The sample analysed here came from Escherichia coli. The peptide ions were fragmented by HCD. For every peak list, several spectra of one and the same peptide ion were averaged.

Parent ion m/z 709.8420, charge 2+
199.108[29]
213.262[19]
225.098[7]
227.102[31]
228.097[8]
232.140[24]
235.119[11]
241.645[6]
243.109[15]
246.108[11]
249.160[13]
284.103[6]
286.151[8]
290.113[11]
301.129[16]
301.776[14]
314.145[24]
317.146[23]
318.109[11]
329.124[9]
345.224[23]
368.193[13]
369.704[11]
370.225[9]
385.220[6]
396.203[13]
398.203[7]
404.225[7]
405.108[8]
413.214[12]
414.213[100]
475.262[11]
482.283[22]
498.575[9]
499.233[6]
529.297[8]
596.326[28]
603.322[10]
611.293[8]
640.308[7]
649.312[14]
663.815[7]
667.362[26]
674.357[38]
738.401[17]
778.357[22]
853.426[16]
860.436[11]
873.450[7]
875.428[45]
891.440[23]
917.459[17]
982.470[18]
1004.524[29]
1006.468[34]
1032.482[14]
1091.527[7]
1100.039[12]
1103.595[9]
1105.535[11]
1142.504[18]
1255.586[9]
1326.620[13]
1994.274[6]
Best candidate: AGNAVMPTIDAAC[+57.0215]K
Posterior probability: 0.90
PTMs: carbamidomethylation on C13 | Elemental formula: C58H99N17O20S2 | Intensity explained: 17% | From protein: Protein YdcF (ydcF, P34209) | Organism: Escherichia coli
Ions assigned:
b3-H2O: 225.10
b3: 243.11
a4: 286.15
y2-NH3: 290.11
b4: 314.15
a5: 385.22
b5: 413.21
y8: 875.43
y9: 1006.47
y10: 1105.54